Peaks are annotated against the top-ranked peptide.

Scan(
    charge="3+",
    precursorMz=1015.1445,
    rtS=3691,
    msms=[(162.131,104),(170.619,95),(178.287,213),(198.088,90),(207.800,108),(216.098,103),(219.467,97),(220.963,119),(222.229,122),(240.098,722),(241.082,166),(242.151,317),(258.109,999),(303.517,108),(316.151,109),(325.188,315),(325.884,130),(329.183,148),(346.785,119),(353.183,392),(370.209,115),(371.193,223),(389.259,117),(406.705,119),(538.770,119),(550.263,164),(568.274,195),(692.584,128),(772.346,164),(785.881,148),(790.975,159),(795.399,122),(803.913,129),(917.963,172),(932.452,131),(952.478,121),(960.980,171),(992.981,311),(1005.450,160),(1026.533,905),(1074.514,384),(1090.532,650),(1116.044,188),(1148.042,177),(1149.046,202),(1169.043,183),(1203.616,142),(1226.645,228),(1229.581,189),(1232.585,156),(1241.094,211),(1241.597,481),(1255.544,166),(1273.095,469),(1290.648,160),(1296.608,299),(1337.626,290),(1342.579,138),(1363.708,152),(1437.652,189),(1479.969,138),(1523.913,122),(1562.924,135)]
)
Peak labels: 198.088 -> int(QS-H2O), 216.098 -> int(QS), 240.098 -> b2-H2O, 241.082 -> b2-NH3, 242.151 -> int(QI), 258.109 -> b2, 316.151 -> int(SLD), 325.188 -> int(IPN), 329.183 -> int(IQS), 353.183 -> b3-H2O, 370.209 -> int(QIQ), 371.193 -> b3, 568.274 -> b5-H2O, 772.346 -> int(PNRM(+15.99)EQ), 960.980 -> y17-CH4SO++, 992.981 -> y17++, 1026.533 -> y9-CH4SO, 1074.514 -> y18++, 1090.532 -> y9, 1116.044 -> y19-CH4SO++, 1148.042 -> y19++, 1203.616 -> y10, 1226.645 -> y11-CH4SO, 1229.581 -> y20++, 1241.094 -> y21-CH4SO++, 1241.597 -> b10-H2O, 1273.095 -> y21++, 1290.648 -> y11, 1363.708 -> y12-CH4SO
Possible sequences:
- EQIQSYFYSLDQNHSIPNRM(+15.99)EQTAK 90%
Modifications: oxidation on M20
Elemental formula: C131H199N37O45S
Mass error: -0.8 ppm
Explained intensity: 64%
Stretches of unproven order: E1-Q2, S9-H14, P17-K25

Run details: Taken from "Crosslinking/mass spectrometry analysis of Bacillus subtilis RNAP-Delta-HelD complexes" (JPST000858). Conditions of this sample: organism: Bacillus subtilis; material: purified RNA polymerase complex; genotype: RNAP from helD and rpoE (delta) deletion strain; treatment: delta and HelD added; extract: unfractionated digest (10%). Digestion enzyme: trypsin. The experiment used Orbitrap Fusion Lumos as its mass spectrometer.